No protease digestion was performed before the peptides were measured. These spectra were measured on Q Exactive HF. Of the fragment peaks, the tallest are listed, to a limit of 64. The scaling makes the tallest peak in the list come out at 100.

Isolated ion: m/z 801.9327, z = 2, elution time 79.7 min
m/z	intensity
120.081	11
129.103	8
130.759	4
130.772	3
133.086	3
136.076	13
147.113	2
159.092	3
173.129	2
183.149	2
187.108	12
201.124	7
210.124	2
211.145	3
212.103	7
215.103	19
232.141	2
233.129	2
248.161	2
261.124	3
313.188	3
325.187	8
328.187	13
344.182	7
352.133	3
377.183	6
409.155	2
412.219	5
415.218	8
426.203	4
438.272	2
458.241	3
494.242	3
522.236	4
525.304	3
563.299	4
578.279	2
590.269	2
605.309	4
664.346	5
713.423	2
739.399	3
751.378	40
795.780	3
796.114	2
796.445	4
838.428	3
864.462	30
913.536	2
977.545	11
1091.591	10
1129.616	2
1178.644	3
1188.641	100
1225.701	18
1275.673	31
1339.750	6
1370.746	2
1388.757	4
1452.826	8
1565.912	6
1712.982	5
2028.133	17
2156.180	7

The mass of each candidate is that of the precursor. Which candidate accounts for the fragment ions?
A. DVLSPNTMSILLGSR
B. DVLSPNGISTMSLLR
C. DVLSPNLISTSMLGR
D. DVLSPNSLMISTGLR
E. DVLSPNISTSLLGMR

DVLSPNLISTSMLGR, choice C.

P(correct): 99%
Fragment ions: 232.141 y2 +GR | 563.299 y5 +SML | 664.346 y6 +T | 751.378 y7 +S | 864.462 y8 +I | 977.545 y9 +L | 1091.591 y10 +N | 1188.641 y11 +P | 1275.673 y12 +S | 1388.757 y13 +L | 215.103 b2 +DV | 328.187 b3 +L | 415.218 b4 +S | 739.399 b7 +PNL | 1370.746 y13-H2O | 187.108 a2 | 173.129 LS-CO internal | 201.124 LS internal | 212.103 PN internal | 325.187 PNL internal | 412.219 LSPN internal | 438.272 PNLI internal | 525.304 PNLIS internal